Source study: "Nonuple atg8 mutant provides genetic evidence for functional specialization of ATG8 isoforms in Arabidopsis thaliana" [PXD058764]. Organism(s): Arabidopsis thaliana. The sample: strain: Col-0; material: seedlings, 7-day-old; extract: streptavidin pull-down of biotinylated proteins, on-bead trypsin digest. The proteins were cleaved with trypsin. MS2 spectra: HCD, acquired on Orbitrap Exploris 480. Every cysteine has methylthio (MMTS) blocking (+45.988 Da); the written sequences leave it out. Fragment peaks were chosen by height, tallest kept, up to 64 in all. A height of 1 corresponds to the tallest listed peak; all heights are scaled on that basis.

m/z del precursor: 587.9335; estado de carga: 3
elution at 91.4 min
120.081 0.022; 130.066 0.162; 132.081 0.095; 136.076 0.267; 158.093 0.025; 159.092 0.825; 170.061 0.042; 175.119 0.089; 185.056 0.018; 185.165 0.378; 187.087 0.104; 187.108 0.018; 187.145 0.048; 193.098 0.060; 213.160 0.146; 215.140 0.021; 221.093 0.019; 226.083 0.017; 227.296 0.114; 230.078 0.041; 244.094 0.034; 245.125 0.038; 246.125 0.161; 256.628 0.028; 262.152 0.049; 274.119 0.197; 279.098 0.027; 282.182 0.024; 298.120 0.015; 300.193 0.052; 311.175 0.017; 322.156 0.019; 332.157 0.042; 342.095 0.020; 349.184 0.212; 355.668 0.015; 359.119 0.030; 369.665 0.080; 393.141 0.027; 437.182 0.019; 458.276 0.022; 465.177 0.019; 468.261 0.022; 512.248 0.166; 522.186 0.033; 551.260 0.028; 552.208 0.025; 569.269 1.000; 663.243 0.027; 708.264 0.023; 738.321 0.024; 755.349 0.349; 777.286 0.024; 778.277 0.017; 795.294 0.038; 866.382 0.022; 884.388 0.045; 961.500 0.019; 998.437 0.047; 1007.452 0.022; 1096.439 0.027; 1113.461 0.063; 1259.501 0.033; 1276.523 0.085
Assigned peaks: immonium Y 136.076; y1-NH3 158.093; immonium W 159.092; y1 175.119; a2 185.165; int VS 187.108; int GY-CO 193.098; b2 213.160; int GY 221.093; int NE-H2O 226.083; int DN 230.078; int NE 244.094; y2-NH3 245.125; int SW-CO 246.125; y4²⁺ 256.628; y2 262.152; int SW 274.119; int YD 279.098; b3-H2O 282.182; b3 300.193; y3-NH3 332.157; y3 349.184; int DNE 359.119; y6-NH3²⁺ 369.665; int YDN 393.141; int SWY 437.182; int WYD 465.177; b4-H2O 468.261; y4 512.248; int YDNE 522.186; y5-H2O 551.260; int SWYD 552.208; y5 569.269; y6-NH3 738.321; y6 755.349; y7-H2O 866.382; y7 884.388; y8 998.437; b8 1007.452; y9-NH3 1096.439; y9 1113.461; y10-NH3 1259.501; y10 1276.523
Possible peptides:
1. LVSWYDNEWGYSSR: 0.99
Modifications: none
Bond coverage: 12 of 13
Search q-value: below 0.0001
Observed mass: 1760.779 Da
Residues whose order the peaks leave open: L1-V2